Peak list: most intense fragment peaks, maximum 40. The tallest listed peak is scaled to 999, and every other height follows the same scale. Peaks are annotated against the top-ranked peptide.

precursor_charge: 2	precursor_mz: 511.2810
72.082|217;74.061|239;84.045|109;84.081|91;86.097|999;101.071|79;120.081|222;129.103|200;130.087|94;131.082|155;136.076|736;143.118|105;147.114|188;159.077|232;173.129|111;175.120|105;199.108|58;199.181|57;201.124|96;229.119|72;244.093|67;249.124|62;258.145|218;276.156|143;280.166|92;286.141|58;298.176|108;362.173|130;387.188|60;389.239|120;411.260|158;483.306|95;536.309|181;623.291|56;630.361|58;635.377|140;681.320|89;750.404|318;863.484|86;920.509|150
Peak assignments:
- y1 +K, 147.114
- y2 +E, 276.156
- y3 +I, 389.239
- y4 +F, 536.309
- y5 +V, 635.377
- y6 +D, 750.404
- y7 +L, 863.484
- y8 +G, 920.509
- b2 +TG, 159.077
- b4 +LD, 387.188
- y1-H2O, 129.103
- y1-NH3, 130.087
- y2-H2O, 258.145
- a1, 74.061
- a2, 131.082
- int(LD-CO), 201.124
- int(LD), 229.119
- int(GLD), 286.141
- int(DVF), 362.173
- imm V, 72.082
- imm E-H2O, 84.045
- imm K-NH3, 84.081
- imm L/I, 86.097
- imm F, 120.081
Peptide matches: {"TGLDVFIEK": 0.99}
Elemental formula: C47H76N10O15
Matched intensity: 69%
Cleavages seen: 8 of 8
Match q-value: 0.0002
Source protein: Rhodanese domain-containing protein (SMACR_07393, A0A8S8ZGU9)
Residues the ladder does not order: none

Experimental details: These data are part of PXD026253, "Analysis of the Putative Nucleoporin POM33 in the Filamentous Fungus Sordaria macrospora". The origin of the sample is Sordaria macrospora. The sample: material: mycelium; medium: biomalt maize medium (BMM), liquid; time: 3 days growth; extract: anti-TagRFP-T pulldown, in-gel tryptic digest. Digestion protease: trypsin. The spectra were recorded on Q Exactive HF. Charge deconvolution was applied to those fragments whose charge was readable.